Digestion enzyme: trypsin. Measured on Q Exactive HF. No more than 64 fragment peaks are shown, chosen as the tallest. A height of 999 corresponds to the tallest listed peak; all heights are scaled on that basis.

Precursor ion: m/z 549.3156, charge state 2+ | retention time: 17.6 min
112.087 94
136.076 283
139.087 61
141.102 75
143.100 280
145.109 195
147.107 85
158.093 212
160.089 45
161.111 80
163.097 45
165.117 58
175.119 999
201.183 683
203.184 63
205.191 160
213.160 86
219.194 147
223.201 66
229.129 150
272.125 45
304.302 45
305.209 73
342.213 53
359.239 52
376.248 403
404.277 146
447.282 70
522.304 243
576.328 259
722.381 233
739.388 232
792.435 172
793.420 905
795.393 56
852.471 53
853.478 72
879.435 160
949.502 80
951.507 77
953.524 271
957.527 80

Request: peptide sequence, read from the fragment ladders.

The precursor at m/z 549.3156 with charge 2+ has a neutral mass of 1096.617 Da.

y series read C-terminus first; origin at water plus a proton (19.018):
y1 175.119: +156.101 = R
y3 359.239: +184.120 = possibly A + L/I
y4 522.304: +163.065 = Y
y6 722.381: +200.077 = possibly A + E, or C + P
Subtracting the last y ion from MH+: 375.24 = A with the terminal +304.21

b series, N-terminal residue first, counted from a proton (1.007):
b1 376.248: +375.241 = A with the terminal +304.21
b2 447.282: +71.034 = A
b3 576.328: +129.046 = E
b4 739.388: +163.060 = Y
b5 852.471: +113.083 = L/I
Step from the final b ion to the whole peptide (MH+ - H2O): 227.14 = possibly A + R, or L/I + N, or Q + V

Joining the ladders at b 852.471 and y 175.119: 71.04 = A

Sequence matched: (itraq8)-AAEYLAR (theoretical mass 1096.618 Da). The ladders do not distinguish L from I.

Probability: 99%
Ion assignments:
imm(R-NH3) 112.087
imm(Y) 136.076
y1-NH3 158.093
y1 175.119
y2-NH3 229.129
intact tag 305.209
y3-NH3 342.213
y3 359.239
b1 376.248
b2 447.282
y4 522.304
b3 576.328
y6 722.381
b4 739.388
b5 852.471